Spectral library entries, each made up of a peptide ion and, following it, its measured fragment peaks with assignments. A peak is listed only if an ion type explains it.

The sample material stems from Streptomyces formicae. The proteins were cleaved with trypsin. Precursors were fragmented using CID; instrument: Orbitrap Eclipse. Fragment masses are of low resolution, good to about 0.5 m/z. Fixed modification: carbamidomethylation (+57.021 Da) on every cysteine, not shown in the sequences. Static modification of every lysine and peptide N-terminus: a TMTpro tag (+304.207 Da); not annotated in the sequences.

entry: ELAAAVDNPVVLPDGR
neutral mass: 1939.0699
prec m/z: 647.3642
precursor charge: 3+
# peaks
(232.1, 10) y2
(426.7, 25) y8^2+
(444.2, 100) y4
(445.2, 13) y4 13C
(483.7, 7) y9^2+
(544.8, 13) b8^2+
(557.3, 60) y5
(558.3, 15) y5 13C
(593.5, 28) b9^2+
(638.3, 13) y6-H2O
(656.4, 34) y6
(657.4, 9) y6 13C
(689.5, 16) b4
(692.4, 91) b11^2+
(748.9, 73) b12^2+
(755.5, 12) y7
(760.5, 31) b5
(761.4, 6) b5 13C
(852.5, 30) y8
(853.5, 10) y8 13C
(859.5, 14) b6
(966.5, 6) y9
(974.6, 10) b7
(1081.5, 6) y10
(1088.6, 23) b8
(1089.5, 9) b8 13C
Est. probability: 99%

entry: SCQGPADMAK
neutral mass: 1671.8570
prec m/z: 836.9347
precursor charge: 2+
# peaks
(364.3, 3) a1
(392.2, 8) b1
(451.4, 29) y1
(522.4, 17) y2
(552.3, 10) b2
(652.4, 9) a3
(653.4, 81) y3
(680.5, 15) b3
(737.4, 25) b4
(738.3, 2) b4 13C
(768.5, 20) y4
(828.0, 35) prec-H2O^2+
(877.5, 3) a6
(905.6, 17) b6
(936.6, 31) y6
(937.5, 6) y6 13C
(993.6, 41) y7
(994.5, 5) y7 13C
(1020.5, 100) b7
(1021.5, 16) b7 13C
(1104.6, 8) y8-NH3
(1121.6, 5) y8
(1151.5, 24) b8
(1152.5, 4) b8 13C
(1204.6, 3) b9-H2O
(1222.6, 35) b9
(1223.7, 4) b9 13C
(1281.6, 22) y9
(1282.7, 3) y9 13C
Est. probability: 99%

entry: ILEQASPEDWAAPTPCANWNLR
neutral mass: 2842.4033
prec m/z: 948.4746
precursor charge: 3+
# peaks
(418.2, 5) b1
(515.7, 17) y8^2+
(588.3, 6) y4
(614.8, 39) y10^2+
(650.3, 27) y11^2+
(660.4, 7) b3
(686.3, 6) y12^2+
(702.4, 6) y5
(737.4, 26) b10^2+
(763.9, 6) b11-H2O^2+
(772.9, 57) b11^2+
(773.4, 33) y6
(788.5, 7) b4
(789.4, 4) b4 13C
(799.4, 5) b12-H2O^2+
(808.4, 46) b12^2+
(859.5, 19) b5
(860.4, 5) b5 13C
(918.5, 12) a6
(928.6, 14) b6-H2O
(1030.4, 35) y8
(1031.4, 11) y8 13C
(1210.5, 6) y10-H2O
(1211.6, 7) y10-NH3
(1222.1, 4) b19^2+
(1228.5, 100) y10
(1229.6, 54) y10 13C
(1287.6, 16) b9
(1288.6, 5) b9 13C
(1299.6, 36) y11
(1300.6, 15) y11 13C
(1335.6, 11) b21^2+
(1370.6, 7) y12
(1544.8, 21) b11
(1545.7, 9) b11 13C
(1615.8, 31) b12
(1616.8, 17) b12 13C
(1813.8, 4) b14
Est. probability: 99%